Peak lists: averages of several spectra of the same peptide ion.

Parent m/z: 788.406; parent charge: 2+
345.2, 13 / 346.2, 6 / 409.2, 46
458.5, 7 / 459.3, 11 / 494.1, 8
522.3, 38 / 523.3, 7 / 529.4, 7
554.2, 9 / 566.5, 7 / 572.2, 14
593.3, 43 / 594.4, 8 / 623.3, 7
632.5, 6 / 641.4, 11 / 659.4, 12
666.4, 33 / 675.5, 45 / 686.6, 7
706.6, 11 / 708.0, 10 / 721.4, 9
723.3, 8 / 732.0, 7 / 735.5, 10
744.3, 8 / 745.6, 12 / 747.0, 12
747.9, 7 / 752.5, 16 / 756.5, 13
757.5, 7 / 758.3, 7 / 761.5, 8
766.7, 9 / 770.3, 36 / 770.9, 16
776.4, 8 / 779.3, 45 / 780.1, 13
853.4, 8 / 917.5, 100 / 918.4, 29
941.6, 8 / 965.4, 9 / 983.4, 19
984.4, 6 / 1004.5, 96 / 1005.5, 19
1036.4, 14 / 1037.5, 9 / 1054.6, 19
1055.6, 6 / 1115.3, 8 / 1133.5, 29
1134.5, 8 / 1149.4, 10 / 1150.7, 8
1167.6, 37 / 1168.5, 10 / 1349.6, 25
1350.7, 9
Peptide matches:
1) IISEESPNLALSM(+15.99)R [99%]
Mods: oxidation on M13; Formula: C66H114N18O24S; Calculated monoisotopic mass: 1574.7974 Da; Source protein: Uncharacterized protein C211.03 (SPBC211.03c, Q9P7R8); Location: 138-151; Species: Schizosaccharomyces pombe; Order taken from the database: S3-E4, N8-L9, S12-R14
Peaks accounted for: 917.5 -> y8; 1004.5 -> y9; 409.2 -> y3; 675.5 -> y12++; 779.3 -> prec-H2O++; 593.3 -> y5; 522.3 -> y4; 1167.6 -> b11; 666.4 -> y12-H2O++; 918.4 -> y8 M+1; 1133.5 -> y10; 1349.6 -> y12; 1005.5 -> y9 M+1; 1054.6 -> b10; 983.4 -> b9; 572.2 -> b5; 756.5 -> b7; 659.4 -> b6; 459.3 -> y8++; 641.4 -> b6-H2O; 1168.5 -> b11 M+1; 965.4 -> b9-H2O; 1350.7 -> y12 M+1; 554.2 -> b5-H2O; 853.4 -> b8-NH3; 1134.5 -> y10 M+1; 594.4 -> y5 M+1; 523.3 -> y4 M+1; 757.5 -> b7 M+1; 732.0 -> y13++; 1055.6 -> b10 M+1; 984.4 -> b9 M+1

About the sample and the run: Source organism: Schizosaccharomyces pombe. These are CID spectra. MS2 resolution: low (0.5 m/z tolerance).